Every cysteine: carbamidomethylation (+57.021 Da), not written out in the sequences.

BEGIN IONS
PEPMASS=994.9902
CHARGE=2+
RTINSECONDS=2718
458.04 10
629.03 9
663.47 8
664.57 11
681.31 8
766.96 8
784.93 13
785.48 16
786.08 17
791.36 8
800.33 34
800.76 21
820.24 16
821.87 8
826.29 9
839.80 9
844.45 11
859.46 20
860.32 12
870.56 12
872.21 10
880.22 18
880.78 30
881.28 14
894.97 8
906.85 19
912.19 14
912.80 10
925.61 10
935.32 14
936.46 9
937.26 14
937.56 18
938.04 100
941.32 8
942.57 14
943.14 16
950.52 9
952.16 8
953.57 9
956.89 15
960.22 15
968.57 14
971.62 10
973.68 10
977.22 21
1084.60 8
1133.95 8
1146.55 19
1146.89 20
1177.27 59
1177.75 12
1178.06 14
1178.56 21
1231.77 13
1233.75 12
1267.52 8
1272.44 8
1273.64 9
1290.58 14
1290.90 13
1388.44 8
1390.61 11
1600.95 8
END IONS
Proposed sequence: TNSSPIVGSPVNNNTWSSK
Confidence in the match: probable
Could also be: none
Modified residues: none
Elemental formula: C84H133N25O31
Mass error: +3.0 ppm
Cleavages seen: 6 of 18
Assigned peaks:
mz,ion
681.31,b7-18
791.36,y15-18^2+
800.33,y15^2+
950.52,y8
1146.55,y10
1233.75,y11
1267.52,b13
1273.64,y12-17
1290.58,y12

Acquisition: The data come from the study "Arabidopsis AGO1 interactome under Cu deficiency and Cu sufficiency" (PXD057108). Derived from Arabidopsis thaliana. Sample details: strain: Col-0; material: seedlings; time: 12 days growth; extract: Strep-Tactin affinity purification of TST-AGO1 complexes. Digestion protease: trypsin. Fragmentation: CID; instrument: Orbitrap Fusion. Fragment m/z values are accurate only to about 0.5.